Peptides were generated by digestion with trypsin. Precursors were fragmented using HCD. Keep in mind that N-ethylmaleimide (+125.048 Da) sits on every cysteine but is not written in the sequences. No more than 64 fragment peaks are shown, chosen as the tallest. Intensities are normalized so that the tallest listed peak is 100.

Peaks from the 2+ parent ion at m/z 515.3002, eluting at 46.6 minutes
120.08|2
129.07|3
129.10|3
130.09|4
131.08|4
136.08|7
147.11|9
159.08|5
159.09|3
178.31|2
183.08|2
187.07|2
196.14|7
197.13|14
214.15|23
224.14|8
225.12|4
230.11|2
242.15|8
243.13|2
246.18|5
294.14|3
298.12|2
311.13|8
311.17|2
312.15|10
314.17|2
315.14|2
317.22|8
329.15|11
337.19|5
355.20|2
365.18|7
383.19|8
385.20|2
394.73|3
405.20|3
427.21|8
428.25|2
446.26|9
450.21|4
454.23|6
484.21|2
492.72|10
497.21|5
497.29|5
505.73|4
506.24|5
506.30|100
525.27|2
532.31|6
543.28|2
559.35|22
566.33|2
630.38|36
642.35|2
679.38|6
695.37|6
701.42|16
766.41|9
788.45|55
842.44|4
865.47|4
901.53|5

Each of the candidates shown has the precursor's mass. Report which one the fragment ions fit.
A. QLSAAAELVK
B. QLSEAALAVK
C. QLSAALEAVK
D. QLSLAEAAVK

Select C (QLSAALEAVK). Number of matched b and y ions: 9 for A, 8 for B, 11 for C and 9 for D.

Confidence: almost certain
Fragment assignments: [(129.10, "y1-H2O"), (130.09, "y1-NH3"), (131.08, "internal SA-CO"), (147.11, "y1"), (159.08, "internal SA"), (214.15, "a2"), (224.14, "b2-H2O"), (225.12, "b2-NH3"), (230.11, "internal SAA"), (242.15, "b2"), (243.13, "internal LE"), (246.18, "y2"), (311.17, "b3-H2O"), (312.15, "b3-NH3"), (314.17, "internal ALE"), (317.22, "y3"), (383.19, "b4-NH3"), (394.73, "y8++"), (428.25, "y4-H2O"), (446.26, "y4"), (454.23, "b5-NH3"), (506.30, "prec-H2O++"), (559.35, "y5"), (566.33, "b6-H2O"), (630.38, "y6"), (695.37, "b7-H2O"), (701.42, "y7"), (766.41, "b8-H2O"), (788.45, "y8"), (865.47, "b9-H2O"), (901.53, "y9")]